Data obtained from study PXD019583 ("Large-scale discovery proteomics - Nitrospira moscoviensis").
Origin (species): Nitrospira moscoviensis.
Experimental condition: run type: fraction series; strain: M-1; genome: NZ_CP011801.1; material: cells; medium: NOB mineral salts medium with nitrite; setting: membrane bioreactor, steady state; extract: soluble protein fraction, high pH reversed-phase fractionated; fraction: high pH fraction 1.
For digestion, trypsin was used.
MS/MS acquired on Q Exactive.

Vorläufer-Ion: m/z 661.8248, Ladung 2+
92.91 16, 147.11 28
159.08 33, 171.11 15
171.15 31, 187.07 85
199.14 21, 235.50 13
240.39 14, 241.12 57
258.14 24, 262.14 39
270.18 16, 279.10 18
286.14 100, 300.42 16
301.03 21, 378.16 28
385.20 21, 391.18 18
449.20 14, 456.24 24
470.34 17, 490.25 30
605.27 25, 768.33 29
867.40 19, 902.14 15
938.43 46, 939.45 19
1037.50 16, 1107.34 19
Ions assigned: y1 147.11, y2 262.14, y3 391.18, y4 490.25, y5 605.27, y6 768.33, y7 867.40, y8 938.43, y9 1037.50, b2 187.07, b3 286.14, b4 385.20, b5 456.24, a2 159.08, a3 258.14, internal AV 171.11, internal VV-CO 171.15, internal VV 199.14, internal AVV 270.18, internal YD 279.10, internal VYD 378.16, internal AVYD 449.20
Leading candidate: N(deam)AVVAVYDVEDK
Match confidence: 98%
Not ruled out: n/a
Mods: deamidation on N1 | Calculated monoisotopic mass: 1321.6402 Da | Error: -3.9 ppm | Cleavages seen: 10 of 11 | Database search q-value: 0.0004 | From protein: Rhamnogalacturonan lyase domain-containing protein (NITMOv2_3655, A0A0K2GHF5) | Location: 85-96 | Species: Nitrospira moscoviensis